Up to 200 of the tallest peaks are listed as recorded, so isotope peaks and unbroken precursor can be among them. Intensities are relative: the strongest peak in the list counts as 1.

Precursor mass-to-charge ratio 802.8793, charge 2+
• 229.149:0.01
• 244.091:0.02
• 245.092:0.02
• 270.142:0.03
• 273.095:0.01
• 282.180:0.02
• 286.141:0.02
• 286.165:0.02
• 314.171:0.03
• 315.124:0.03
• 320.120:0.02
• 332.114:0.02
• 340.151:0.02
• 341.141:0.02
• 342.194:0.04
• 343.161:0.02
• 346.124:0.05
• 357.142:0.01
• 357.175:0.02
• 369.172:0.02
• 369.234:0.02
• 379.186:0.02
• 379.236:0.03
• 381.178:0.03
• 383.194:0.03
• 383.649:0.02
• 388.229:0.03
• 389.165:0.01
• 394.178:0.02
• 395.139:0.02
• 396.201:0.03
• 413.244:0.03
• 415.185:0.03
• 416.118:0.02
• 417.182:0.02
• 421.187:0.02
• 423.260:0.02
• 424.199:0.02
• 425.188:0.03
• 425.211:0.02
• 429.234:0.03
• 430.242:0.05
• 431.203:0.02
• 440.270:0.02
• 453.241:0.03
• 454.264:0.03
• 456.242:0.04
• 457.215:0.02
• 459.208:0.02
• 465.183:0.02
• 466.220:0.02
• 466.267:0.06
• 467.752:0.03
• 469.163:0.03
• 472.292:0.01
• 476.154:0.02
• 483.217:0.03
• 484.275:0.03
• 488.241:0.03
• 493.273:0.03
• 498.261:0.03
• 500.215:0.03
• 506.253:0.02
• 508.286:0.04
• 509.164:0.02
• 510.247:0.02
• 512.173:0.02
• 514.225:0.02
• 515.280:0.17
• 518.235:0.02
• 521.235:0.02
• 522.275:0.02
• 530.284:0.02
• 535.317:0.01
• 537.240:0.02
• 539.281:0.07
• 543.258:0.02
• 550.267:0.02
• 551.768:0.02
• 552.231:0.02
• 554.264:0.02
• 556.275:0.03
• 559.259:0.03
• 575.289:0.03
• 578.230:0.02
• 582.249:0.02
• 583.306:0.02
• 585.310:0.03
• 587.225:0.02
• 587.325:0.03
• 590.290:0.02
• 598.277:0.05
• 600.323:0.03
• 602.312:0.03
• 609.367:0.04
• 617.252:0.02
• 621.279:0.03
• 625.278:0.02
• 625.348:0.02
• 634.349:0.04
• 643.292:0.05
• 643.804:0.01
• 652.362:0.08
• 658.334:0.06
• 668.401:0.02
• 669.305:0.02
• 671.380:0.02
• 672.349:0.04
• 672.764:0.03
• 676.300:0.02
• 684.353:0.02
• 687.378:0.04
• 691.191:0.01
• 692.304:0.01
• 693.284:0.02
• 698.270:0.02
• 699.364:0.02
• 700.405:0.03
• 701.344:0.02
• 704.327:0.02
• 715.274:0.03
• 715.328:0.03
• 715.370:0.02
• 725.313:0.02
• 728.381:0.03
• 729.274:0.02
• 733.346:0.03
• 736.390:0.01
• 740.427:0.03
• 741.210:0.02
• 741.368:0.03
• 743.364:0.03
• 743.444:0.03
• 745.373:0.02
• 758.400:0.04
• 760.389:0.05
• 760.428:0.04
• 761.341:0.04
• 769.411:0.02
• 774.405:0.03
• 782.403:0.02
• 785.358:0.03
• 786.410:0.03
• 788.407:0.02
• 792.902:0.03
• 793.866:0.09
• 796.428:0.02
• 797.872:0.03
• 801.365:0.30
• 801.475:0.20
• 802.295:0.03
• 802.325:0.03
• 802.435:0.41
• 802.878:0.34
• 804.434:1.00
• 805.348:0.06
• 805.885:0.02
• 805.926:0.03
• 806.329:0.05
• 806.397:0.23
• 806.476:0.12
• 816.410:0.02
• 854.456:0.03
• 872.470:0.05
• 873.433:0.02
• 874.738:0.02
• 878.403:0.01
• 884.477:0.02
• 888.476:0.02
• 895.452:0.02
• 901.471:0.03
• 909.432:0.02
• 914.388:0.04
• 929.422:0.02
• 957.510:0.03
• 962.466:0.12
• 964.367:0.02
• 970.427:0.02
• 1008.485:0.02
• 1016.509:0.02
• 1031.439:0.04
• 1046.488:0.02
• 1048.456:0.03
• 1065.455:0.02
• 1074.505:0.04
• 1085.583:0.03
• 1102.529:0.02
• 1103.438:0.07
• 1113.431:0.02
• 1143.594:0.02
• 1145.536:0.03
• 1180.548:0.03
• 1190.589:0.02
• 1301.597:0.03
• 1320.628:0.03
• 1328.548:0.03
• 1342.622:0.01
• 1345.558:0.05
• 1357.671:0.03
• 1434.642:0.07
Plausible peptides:
#1 (+42.01)-KDEDLSEEDLELK (confidence 0.30)
#2 K(+42.01)DEDLSEEDLELK (confidence 0.05)
#3 something unlisted (confidence 0.65)
The doubt is over which residue is modified.
Neutral mass: 1603.744 Da
Marked peaks (top candidate):
- b2, 286.14
- b3, 415.19
- b7-18^2, 421.19
- y5-17, 600.32
- b5-18, 625.28
- b5, 643.29
- y6-18, 728.38
- parent-18^2, 793.87
- parent^2, 802.88
- y8, 962.47
- b9, 1103.44
- y10, 1190.59
- y11-18, 1301.60
- b11-17, 1328.55
- b11, 1345.56
- y12, 1434.64

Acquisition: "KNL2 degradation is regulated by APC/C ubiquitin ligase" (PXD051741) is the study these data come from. Sampled organism(s): Arabidopsis thaliana. Recorded for this sample: extract: IgG bead affinity purification, in-gel tryptic digest. Protein cleavage by trypsin. These spectra were measured on maXis.